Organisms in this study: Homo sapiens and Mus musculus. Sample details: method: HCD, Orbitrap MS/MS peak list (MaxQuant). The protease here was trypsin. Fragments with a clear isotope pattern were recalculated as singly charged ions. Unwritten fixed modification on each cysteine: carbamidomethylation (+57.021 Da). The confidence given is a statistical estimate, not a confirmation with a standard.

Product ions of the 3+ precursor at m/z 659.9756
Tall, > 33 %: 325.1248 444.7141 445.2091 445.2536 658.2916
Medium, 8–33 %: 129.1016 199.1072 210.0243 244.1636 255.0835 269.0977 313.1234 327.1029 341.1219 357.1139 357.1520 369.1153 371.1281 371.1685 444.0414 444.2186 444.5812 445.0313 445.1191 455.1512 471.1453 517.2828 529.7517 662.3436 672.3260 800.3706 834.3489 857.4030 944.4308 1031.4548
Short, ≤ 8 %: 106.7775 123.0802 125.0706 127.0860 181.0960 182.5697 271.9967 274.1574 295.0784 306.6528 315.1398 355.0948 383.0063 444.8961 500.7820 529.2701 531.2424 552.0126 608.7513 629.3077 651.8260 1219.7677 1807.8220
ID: DSSKSQGSGLSSGGAGEGQGPK
How sure: 0.90
Modified residues: none
Monoisotopic mass: 1976.9035 Da
Precursor mass error: +0.7 ppm
Bonds covered: 7 of 21
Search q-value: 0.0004
Source protein: Bifunctional glutamate/proline--tRNA ligase (Eprs1, Q8CGC7)
Location: 988-1009
Organism: Mus musculus
Measured neutral mass: 1976.905 Da
Peaks accounted for: {"y2": 244.1636, "y7": 672.3260, "y9": 800.3706, "y10": 857.4030, "y11": 944.4308, "y12": 1031.4548, "b9": 834.3489, "y1-H2O": 129.1016}